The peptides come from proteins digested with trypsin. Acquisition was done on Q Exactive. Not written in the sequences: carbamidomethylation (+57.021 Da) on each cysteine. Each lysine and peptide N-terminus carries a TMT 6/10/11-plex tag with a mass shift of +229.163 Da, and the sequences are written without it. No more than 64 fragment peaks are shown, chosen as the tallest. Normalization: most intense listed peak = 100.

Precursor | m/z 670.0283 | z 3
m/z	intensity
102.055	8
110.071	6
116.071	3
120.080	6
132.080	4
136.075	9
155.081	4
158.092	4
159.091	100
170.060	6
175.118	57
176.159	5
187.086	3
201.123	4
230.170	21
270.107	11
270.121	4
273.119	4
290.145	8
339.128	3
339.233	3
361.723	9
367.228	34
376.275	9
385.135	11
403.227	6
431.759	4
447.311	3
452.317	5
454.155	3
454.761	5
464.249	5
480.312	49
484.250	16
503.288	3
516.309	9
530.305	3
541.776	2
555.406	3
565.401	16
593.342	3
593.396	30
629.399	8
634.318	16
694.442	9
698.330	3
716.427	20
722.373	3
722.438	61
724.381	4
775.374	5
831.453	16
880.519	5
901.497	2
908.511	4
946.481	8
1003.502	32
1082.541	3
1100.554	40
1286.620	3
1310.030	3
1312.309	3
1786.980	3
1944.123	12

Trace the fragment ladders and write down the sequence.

Taking the precursor at m/z 670.0283 with its charge of 3+, we get a neutral mass of 2007.063 Da.

y series, read from the C-terminus, starting from water plus a proton (19.018):
y1 175.118: +156.100 = R
y2 290.145: +115.027 = D
y3 403.227: +113.082 = L/I
y4 516.309: +113.082 = L/I
y5 629.399: +113.090 = L/I
y6 716.427: +87.028 = S
y7 831.453: +115.026 = D
y8 946.481: +115.028 = D
y9 1003.502: +57.021 = G
y10 1100.554: +97.052 = P
Final y -> MH+: 907.52 = an open gap

b ladder, read from the N-terminal end, beginning with a proton (1.007):
b1 367.228: +366.221 = H with the terminal +229.16
b2 480.312: +113.084 = L/I
b3 593.396: +113.084 = L/I
b4 722.438: +129.042 = E
b5 908.511: +186.073 = W

The match is HLIEWPGDDSLLIDR (calculated mass 2007.063 Da). Note that the steps do not separate L from I.

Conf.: very strong
Peaks accounted for: y1 (175.118); y2 (290.145); y3 (403.227); y4 (516.309); y5 (629.399); y6 (716.427); y7 (831.453); y8 (946.481); y9 (1003.502); y10 (1100.554); b1 (367.228); b2 (480.312); b3 (593.396); b4 (722.438); b4^2 (361.723); b5 (908.511); b5^2 (454.761); b6^2 (503.288); y1-NH3 (158.092); y2-NH3 (273.119); y10-H2O (1082.541); y10-H2O^2 (541.776); a1 (339.233); a2 (452.317); a3 (565.401); a4 (694.442); a5 (880.519); PG internal (155.081); SL internal (201.123); PGD internal (270.107); PGDD internal (385.135); imm(E) (102.055); imm(H) (110.071); imm(W) (159.091); tag ion (230.170)